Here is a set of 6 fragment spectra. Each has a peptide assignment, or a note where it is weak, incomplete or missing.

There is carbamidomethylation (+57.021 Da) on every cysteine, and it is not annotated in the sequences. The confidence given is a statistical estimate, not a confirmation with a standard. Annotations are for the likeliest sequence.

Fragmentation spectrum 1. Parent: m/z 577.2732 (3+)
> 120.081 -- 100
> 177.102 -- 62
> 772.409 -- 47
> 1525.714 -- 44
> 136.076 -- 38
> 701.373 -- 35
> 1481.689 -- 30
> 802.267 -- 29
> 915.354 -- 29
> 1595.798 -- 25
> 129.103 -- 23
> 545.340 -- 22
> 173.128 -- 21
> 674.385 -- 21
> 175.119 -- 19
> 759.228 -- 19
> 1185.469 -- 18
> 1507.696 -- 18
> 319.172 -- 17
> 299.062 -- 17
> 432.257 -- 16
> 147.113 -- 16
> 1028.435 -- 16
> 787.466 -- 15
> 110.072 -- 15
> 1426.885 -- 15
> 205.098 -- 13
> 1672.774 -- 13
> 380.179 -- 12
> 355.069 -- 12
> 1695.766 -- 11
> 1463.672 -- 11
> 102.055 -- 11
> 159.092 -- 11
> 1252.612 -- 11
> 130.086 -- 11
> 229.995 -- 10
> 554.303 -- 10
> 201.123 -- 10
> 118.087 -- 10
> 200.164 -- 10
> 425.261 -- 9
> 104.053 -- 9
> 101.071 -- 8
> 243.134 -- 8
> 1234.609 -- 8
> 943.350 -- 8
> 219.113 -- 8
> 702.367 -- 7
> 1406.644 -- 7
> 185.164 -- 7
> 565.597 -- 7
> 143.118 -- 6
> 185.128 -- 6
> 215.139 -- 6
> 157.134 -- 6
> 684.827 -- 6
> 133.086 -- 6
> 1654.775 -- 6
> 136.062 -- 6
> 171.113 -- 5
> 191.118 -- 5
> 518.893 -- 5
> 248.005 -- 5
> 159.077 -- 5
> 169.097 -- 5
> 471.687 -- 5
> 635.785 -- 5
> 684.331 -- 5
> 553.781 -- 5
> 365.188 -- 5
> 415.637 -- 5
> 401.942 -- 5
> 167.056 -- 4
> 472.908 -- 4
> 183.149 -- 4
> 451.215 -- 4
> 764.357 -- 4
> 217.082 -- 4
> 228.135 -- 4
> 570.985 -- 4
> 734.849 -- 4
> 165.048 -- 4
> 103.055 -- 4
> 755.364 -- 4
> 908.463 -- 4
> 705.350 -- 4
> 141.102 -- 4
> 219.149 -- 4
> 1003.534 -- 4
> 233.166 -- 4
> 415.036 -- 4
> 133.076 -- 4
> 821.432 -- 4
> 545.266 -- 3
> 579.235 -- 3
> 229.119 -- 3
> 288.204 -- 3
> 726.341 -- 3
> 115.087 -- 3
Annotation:
y1 +R 175.12
y3 +GS 319.17
y4 +L 432.26
y5 +L 545.34
y6 +E 674.39
y7 +I 787.47
y11 1252.61
y12(2+) +D 684.33
y13(2+) +T 734.85
y14 +G 1525.71
y15 +F 1672.77
b2 +GF 205.10
b7 759.23
b9 +AI 943.35
b11 +IE 1185.47
y11-18 1234.61
y13-17(2+) 726.34
y14-18 1507.70
y15-18 1654.78
a2 177.10
a9 915.35
imm(E) 102.06
imm(F) 120.08
y12(2+) M+1 684.83
ID: GFGTDENAIIELLGSR with a calcium ion in place of two protons (+37.947 Da) (unlocalised), probability 90%

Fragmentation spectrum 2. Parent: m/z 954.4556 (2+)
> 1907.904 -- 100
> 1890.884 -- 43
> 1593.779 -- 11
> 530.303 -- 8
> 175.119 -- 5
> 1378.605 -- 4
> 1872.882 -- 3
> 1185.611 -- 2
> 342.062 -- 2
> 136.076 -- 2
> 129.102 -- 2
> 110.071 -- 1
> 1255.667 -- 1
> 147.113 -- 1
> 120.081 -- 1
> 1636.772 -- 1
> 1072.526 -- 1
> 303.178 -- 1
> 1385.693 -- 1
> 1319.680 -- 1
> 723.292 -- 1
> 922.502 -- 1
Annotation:
y1 +R 175.12
y2 +Q 303.18
y4 +NL 530.30
y9 1072.53
y10 +L 1185.61
y12 +AE 1385.69
b7 723.29
b13 1378.61
p 1907.90
ID: QADSVAELGEQIDNLQR with a sodium ion in place of a proton (+21.982 Da); the site is not settled, probability 40%

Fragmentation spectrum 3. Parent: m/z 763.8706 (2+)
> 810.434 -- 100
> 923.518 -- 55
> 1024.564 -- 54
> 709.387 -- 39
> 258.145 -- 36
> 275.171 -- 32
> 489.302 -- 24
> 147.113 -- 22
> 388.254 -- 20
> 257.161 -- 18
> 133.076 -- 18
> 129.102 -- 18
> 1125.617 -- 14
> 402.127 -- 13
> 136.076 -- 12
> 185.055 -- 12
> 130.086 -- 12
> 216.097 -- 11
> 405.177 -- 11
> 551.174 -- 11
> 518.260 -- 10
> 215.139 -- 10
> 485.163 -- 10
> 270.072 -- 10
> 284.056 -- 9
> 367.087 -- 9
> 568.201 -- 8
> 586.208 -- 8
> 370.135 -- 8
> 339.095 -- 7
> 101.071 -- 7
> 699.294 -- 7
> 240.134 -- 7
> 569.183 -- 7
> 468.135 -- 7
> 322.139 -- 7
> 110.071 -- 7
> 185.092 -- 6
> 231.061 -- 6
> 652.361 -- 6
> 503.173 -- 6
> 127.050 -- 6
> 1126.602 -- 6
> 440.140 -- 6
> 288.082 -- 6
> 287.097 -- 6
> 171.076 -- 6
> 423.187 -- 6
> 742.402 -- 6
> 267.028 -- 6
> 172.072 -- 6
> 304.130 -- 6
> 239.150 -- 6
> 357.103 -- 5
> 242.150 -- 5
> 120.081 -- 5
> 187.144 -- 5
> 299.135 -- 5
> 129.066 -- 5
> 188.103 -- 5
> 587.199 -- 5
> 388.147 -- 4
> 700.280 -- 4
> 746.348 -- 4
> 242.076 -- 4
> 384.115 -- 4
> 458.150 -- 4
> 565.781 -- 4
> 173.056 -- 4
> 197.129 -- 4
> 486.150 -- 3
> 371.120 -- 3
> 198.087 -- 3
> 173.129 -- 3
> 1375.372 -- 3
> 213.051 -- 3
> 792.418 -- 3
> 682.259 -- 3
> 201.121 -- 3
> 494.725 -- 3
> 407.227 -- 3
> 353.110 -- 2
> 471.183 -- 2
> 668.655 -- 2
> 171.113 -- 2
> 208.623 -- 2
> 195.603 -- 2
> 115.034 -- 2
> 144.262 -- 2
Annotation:
y1 +K 147.11
y2 +Q 275.17
y3 +I 388.25
y4 +T 489.30
y5 +Y 652.36
y6 +G 709.39
y7 +T 810.43
y8 +I 923.52
y9 +T 1024.56
y10 +T 1125.62
b2 +DN(+0.98) 231.06
b3 +G 288.08
b4 +N 402.13
b5 +T 503.17
y1-18 129.10
y1-17 130.09
y2-18 257.16
y2-17 258.15
y7-18 792.42
b2-18 213.05
b3-18 270.07
b4-18 384.12
b5-18 485.16
b5-17 486.15
b6-18 586.21
b6-17 587.20
b7-18 699.29
b7-17 700.28
GN internal 172.07
N(+0.98)G internal 173.06
TI-28 internal 187.14
NT-28 internal 188.10
TI-18 internal 197.13
NT-18 internal 198.09
TI internal 215.14
NT internal 216.10
IQ internal 242.15
N(+0.98)GN internal 287.10
TGY-18 internal 304.13
TGY internal 322.14
N(+0.98)GNT internal 388.15
TGYT internal 423.19
imm(Q) 101.07
imm(Y) 136.08
ID: DN(+0.98)GNTTITGYTIQK, probability 98%
Bonds covered: 12 of 13
Order taken from the database: D1-N2

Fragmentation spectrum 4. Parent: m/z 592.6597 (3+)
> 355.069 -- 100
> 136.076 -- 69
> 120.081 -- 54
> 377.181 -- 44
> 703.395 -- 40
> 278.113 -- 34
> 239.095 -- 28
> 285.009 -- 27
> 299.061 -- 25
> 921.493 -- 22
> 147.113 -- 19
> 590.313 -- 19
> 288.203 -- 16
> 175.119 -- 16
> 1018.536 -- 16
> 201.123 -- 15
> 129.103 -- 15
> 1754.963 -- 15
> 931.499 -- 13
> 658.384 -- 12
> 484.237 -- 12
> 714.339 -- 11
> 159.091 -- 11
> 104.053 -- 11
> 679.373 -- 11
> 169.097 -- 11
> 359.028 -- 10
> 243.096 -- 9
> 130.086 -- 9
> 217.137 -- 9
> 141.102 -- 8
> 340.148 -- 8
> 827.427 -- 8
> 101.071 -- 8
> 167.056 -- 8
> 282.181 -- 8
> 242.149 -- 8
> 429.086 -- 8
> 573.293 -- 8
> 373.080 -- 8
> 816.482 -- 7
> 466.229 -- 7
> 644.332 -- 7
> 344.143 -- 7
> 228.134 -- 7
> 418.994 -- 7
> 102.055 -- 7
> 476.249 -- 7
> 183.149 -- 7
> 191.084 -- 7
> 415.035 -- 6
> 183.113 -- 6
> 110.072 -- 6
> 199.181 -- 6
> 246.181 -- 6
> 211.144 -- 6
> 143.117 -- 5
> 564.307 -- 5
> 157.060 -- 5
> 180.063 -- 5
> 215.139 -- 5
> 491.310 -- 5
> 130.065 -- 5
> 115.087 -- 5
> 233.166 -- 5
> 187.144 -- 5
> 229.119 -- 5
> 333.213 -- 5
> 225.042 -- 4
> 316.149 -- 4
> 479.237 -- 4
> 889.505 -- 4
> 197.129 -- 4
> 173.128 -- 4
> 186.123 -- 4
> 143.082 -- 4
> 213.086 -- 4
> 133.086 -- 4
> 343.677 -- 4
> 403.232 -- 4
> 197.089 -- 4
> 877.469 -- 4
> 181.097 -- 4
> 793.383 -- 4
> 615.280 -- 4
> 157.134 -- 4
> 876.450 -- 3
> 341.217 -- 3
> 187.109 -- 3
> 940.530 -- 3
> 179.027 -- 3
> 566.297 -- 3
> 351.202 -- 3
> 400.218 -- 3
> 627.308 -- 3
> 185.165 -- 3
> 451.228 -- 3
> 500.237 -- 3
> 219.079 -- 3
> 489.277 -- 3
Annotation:
y1 +K 147.11
y2 +V 246.18
y3 +S 333.21
y5 +QE 590.31
y6 +L 703.40
y7 +I 816.48
y8 +D 931.50
y9 +S 1018.54
b2 +YN 278.11
b3 +V 377.18
b4 +V 476.25
b6 +PA 644.33
y1-18 129.10
y1-17 130.09
b6-17 627.31
b8-17 827.43
PAL internal 282.18
LSD internal 316.15
PALSD internal 484.24
imm(Q) 101.07
imm(E) 102.06
imm(Y) 136.08
ID: YNVVPALSDILQESVK via the M+1 peak, probability 99%
Bonds covered: 12 of 15
Order taken from the database: Y1-N2, P5-A6, Q12-E13

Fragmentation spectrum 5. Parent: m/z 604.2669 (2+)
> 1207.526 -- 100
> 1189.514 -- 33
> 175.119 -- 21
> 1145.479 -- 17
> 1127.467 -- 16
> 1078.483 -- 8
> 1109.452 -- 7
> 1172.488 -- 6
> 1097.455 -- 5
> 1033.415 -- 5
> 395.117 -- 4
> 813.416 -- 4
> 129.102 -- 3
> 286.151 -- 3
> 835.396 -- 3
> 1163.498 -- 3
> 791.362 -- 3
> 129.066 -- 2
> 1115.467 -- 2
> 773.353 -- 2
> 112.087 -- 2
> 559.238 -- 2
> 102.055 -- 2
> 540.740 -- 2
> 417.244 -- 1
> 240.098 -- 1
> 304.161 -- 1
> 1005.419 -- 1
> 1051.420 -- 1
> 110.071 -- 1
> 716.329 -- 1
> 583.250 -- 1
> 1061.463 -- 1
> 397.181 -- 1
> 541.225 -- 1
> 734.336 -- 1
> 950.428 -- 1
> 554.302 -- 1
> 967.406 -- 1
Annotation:
y1 +R 175.12
y2 +E 304.16
y3 +L 417.24
y4 +H 554.30
y7 +TSA 813.42
y8 +D(+21.98) 950.43
y9 +Q 1078.48
b3 +EQD(+21.98) 395.12
b9 1033.42
y2-18 286.15
y9-17 1061.46
b2-18 240.10
a1 102.06
a9 1005.42
p 1207.53
TSAH internal 397.18
imm(H) 110.07
imm(R-17) 112.09
ID: EQDTSAHLER with a sodium ion in place of a proton (+21.982 Da) (unlocalised), probability 90%

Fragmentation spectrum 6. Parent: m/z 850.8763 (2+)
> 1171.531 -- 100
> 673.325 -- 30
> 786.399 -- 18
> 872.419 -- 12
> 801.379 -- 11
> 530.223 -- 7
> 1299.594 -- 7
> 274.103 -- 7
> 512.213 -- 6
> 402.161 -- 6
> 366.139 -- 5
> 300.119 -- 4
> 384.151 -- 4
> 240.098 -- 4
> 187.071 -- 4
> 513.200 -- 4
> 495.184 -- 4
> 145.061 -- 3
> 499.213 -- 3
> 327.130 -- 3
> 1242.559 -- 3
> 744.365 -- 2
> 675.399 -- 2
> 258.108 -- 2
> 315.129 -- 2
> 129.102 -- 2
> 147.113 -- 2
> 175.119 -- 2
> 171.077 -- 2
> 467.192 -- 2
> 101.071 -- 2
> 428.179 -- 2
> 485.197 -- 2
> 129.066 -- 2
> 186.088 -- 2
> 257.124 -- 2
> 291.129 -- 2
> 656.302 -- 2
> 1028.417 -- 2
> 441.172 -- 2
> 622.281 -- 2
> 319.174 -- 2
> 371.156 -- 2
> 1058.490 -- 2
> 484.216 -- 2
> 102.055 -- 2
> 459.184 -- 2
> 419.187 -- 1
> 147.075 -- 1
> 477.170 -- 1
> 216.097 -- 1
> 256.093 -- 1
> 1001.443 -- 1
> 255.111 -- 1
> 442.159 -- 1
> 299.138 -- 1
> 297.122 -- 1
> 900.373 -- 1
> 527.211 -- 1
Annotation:
y1 +R 175.12
y3 +GS 319.17
y7 673.33
y8 +A 744.37
y9 +G 801.38
y10 +A 872.42
y12 +GE 1058.49
y13 +P(+15.99) 1171.53
y14 +A 1242.56
y15 +G 1299.59
b2 +SG 145.06
b3 +E 274.10
b4 +Q 402.16
b5 +G 459.18
b6 +A 530.22
b10 900.37
b12 +GA 1028.42
y7-17 656.30
b3-18 256.09
b4-18 384.15
b5-18 441.17
b5-17 442.16
b6-18 512.21
b6-17 513.20
GA internal 129.07
P(+15.99)G internal 171.08
QG internal 186.09
GE internal 187.07
EQ-18 internal 240.10
QGA internal 257.12
EQ internal 258.11
GEQ-18 internal 297.12
P(+15.99)GE internal 300.12
GEQ internal 315.13
AP(+15.99)GE internal 371.16
P(+15.99)GEAG internal 428.18
P(+15.99)GEAGA internal 499.21
imm(Q) 101.07
imm(E) 102.06
ID: SGEQGAP(+15.99)GEAGAP(+15.99)GPSGSR, probability 70%

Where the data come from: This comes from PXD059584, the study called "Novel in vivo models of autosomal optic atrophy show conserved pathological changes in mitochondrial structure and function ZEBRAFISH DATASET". Species of origin: Danio rerio. Proteolysis: trypsin. Source instrument: Q Exactive. Multiply charged fragments may be listed at their singly charged m/z, since the data were charge-deconvoluted.